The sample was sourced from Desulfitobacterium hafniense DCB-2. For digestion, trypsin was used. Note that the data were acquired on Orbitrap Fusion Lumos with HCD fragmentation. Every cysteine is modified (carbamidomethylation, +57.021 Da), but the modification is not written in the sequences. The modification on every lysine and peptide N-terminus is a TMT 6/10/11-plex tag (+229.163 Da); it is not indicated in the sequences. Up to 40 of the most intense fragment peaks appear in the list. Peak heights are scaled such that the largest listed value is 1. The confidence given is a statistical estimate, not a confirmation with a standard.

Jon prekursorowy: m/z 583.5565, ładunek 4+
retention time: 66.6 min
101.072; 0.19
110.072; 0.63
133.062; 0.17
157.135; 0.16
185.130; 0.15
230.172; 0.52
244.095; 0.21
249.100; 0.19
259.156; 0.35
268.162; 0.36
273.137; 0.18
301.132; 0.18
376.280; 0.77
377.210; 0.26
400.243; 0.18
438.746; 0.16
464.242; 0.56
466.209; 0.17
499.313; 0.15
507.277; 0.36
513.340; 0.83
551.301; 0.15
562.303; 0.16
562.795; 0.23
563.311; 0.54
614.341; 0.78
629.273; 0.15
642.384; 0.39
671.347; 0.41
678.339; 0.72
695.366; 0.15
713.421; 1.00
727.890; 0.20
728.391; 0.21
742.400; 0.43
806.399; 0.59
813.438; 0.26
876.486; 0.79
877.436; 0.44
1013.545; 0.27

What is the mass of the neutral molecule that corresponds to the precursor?
2330.197 Da, where the mass equals 4 times (m/z − 1.00728).

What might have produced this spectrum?
M(ox)SVDQALAEQHYAEHK (99%)

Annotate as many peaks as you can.
y1 = 376.280, y2 = 513.340, y3 = 642.384, y4 = 713.421, y5 = 876.486, y5++ = 438.746, y6 = 1013.545, y6++ = 507.277, y9++ = 671.347, y10++ = 727.890, b1 = 377.210, b2 = 464.242, b3 = 563.311, b4 = 678.339, b5 = 806.399, b6 = 877.436, y7-H2O++ = 562.303, y7-NH3++ = 562.795, b2-CH4SO = 400.243, b3-CH4SO = 499.313, b4-CH4SO = 614.341, b5-CH4SO = 742.400, b6-CH4SO = 813.438, internal AL-CO = 157.135, internal AL = 185.130, internal DQ = 244.095, internal HY-CO = 273.137, internal HY = 301.132, internal AEQH = 466.209, imm Q = 101.072, imm H = 110.072, tag ion = 230.172, y10++ iso1 = 728.391

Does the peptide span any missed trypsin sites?
Zero.

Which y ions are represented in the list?
y1, y2, y3, y4, y5, y6, y9 and y10.

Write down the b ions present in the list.
b1, b2, b3, b4, b5 and b6.

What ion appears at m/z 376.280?
Ion: y1. m/z: 376.280. Corresponds to the last residue (K), charge 1+.